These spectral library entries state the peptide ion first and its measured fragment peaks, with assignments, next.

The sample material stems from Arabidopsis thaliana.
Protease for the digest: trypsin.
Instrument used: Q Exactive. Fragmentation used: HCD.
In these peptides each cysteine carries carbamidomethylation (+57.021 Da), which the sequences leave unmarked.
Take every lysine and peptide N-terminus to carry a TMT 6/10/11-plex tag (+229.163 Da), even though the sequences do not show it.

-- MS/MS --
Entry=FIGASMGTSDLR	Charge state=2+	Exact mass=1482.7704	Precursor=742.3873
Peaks
110.07 7%
112.09 4% [Imm-R-NH3]
120.08 6% [Imm-F]
136.07 4%
156.11 5%
158.09 9% [y1-NH3]
159.09 4%
173.15 4%
175.12 33% [y1]
175.16 4%
176.16 4%
186.15 4%
188.16 7%
198.09 3%
226.72 6%
230.17 90% [tag ion]
248.18 11%
262.12 3%
271.17 7% [y2-NH3]
288.20 100% [y2]
290.12 6% [int. ASM]
315.26 5%
325.19 3%
343.25 6%
349.24 23% [a1]
361.19 3%
376.28 14%
377.24 42% [b1]
389.18 6%
462.33 5% [a2]
473.33 4%
490.32 12% [b2]
547.34 10% [b3]
556.36 11%
590.39 3% [a4]
601.39 3%
618.38 12% [b4]
620.37 3%
648.33 3% [y6]
667.40 3%
687.40 4% [b5-H2O]
701.41 3%
705.41 16% [b5]
709.91 15%
733.39 4% [prec-H2O++]
811.53 5%
836.45 7% [b6]
863.45 3%
866.40 4% [y8]
893.47 8% [b7]
908.57 14%
937.43 3% [y9]
994.46 19% [y10]
1042.59 9%
1076.59 4%
1107.54 14% [y11]
1196.58 22% [b10]
1254.61 8%
1262.68 3%
1263.70 4%
1308.64 3%
1309.63 4%
1325.66 9%
1326.65 24%
Estimated confidence: confident

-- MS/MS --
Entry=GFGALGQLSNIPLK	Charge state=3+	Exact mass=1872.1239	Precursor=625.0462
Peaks
120.08 6% [Imm-F]
136.08 5%
157.06 2%
171.11 2% [int. LG]
183.11 3% [int. LS-H2O]
183.15 6% [int. IP-CO]
186.09 13% [int. GQ]
197.13 2%
200.14 2% [int. NI-CO]
201.12 2% [int. LS]
202.08 5% [int. SN]
211.14 2% [int. IP]
226.73 11%
228.13 2% [int. NI]
230.17 18% [tag ion]
248.18 2%
254.15 4%
293.71 13% [y3++]
299.17 4% [int. LGQ]
315.17 4% [int. LSN]
338.20 7%
351.17 2%
366.71 8%
367.22 5%
375.22 2%
376.27 40% [y1]
434.26 3% [b2]
487.29 3%
489.36 20% [y2]
491.28 6% [b3]
499.35 2%
534.32 5% [a4]
536.31 2%
537.31 2%
562.32 46% [b4]
562.43 2%
585.41 2%
586.41 100% [y3]
587.53 2%
633.36 2%
634.36 3%
635.35 2%
647.41 5% [y10-H2O++]
656.38 2%
657.38 2%
675.40 37% [b5]
699.49 3% [y4]
727.42 2%
732.42 17% [b6]
749.45 5%
813.53 3% [y5]
825.39 2%
832.49 7% [a7]
860.48 42% [b7]
883.55 3% [y6-NH3]
900.57 4% [y6]
973.57 5% [b8]
1042.59 3% [b9-H2O]
1060.60 3% [b9]
1061.60 3% [b9 13C]
1146.64 2% [a10]
1156.64 2%
1157.62 2% [b10-NH3]
1174.64 9% [b10]
Estimated confidence: confident